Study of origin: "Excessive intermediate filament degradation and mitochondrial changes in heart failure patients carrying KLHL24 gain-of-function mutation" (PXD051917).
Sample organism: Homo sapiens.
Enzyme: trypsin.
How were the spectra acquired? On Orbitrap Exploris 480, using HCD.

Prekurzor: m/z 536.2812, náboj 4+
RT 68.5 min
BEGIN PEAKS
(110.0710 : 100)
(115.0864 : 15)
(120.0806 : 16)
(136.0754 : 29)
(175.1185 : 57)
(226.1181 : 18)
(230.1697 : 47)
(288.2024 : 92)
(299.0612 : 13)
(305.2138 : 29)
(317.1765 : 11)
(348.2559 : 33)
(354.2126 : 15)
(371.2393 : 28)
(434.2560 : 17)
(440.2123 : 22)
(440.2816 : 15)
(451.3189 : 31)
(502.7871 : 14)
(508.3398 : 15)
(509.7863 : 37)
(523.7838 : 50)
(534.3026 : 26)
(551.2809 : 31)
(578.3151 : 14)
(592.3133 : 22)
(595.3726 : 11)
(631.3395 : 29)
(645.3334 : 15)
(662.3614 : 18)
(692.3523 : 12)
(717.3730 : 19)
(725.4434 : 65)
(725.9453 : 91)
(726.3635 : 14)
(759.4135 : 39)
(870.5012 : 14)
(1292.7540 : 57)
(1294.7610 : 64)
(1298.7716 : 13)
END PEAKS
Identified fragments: imm. H 110.0710; imm. Y 136.0754; y1 175.1185; cleaved tag 305.2138; y3-NH3 354.2126; y3 371.2393; b6²⁺ 523.7838; y4 534.3026; b2 551.2809; b7²⁺ 592.3133; y5-NH3 645.3334; y5 662.3614; b9²⁺ 692.3523; y6 759.4135
Candidate peptides:
* [TMTpro]-MDERPIHAEPQYPVR (very high, 99%)
Mods: a TMTpro tag on the N-terminus
Formula: C88[13C]7H149N25[15N]2O27S
Mass error: -2.6 ppm
Bonds covered: 8 of 14
From protein: Cadherin-2 (CDH2, P19022)
Location: 809-823
Protein's organism: Homo sapiens